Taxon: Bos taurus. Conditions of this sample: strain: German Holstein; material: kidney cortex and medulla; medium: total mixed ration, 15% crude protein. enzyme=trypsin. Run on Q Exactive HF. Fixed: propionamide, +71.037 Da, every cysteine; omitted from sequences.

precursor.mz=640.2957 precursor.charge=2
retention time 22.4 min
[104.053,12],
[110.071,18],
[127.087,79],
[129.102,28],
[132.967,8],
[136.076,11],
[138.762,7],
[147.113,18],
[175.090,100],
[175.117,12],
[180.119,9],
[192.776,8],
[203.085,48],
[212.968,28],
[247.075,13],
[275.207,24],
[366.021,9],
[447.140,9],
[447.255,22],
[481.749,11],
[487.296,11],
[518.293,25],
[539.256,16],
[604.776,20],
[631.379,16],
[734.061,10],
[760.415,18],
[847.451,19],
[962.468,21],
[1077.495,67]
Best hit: AMDDSEIAGDKK (0.99)
Formula: C51H86N14O22S; Calculated mass: 1278.5762 Da; Explained intensity: 67%; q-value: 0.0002; Observed mass: 1278.577 Da; Cleavage: one end was not made by the enzyme
Annotation:
immonium M: 104.053
y1-18: 129.102
y1: 147.113
a2: 175.090
b2: 203.085
internal MD: 247.075
y2: 275.207
y4: 447.255
y5: 518.293
y10^2: 539.256
y11^2: 604.776
y6: 631.379
y7: 760.415
y8: 847.451
y9: 962.468
y10: 1077.495